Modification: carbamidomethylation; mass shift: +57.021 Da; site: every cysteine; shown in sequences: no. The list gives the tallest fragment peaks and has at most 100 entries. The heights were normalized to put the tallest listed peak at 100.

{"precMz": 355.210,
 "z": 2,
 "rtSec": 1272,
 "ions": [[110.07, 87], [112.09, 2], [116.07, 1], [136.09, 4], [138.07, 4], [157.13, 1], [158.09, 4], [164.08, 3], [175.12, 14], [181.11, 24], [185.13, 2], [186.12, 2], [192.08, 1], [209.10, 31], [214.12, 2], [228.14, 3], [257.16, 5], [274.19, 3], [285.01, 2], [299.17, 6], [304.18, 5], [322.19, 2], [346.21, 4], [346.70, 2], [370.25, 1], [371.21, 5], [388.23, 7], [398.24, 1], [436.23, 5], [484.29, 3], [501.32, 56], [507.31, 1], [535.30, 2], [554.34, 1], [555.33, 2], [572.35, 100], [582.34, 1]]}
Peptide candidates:
1. HALNVR - 99%
Modified residues: none
Molecular formula: C30H52N12O8
Cleavages seen: 5 of 5
Organism: Homo sapiens
Neutral mass: 708.405 Da
Residues the ladder does not order: none
Peak annotations: Imm-H 110.07, Imm-R-NH3 112.09, int. AL-CO 157.13, y1-NH3 158.09, y1 175.12, a2 181.11, int. AL 185.13, int. NV-CO 186.12, b2 209.10, int. NV 214.12, int. LN 228.14, y2-NH3 257.16, y2 274.19, int. ALN 299.17, b3-H2O 304.18, b3 322.19, precursor-H2O 2+ 346.21, precursor-NH3 2+ 346.70, y3-NH3 371.21, y3 388.23, int. ALNV 398.24, b4 436.23, y4-NH3 484.29, y4 501.32, a5 507.31, b5 535.30, y5-NH3 555.33, y5 572.35

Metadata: The origin of the sample is Homo sapiens. Proteolysis was carried out with trypsin. Tandem mass spectra were obtained by HCD.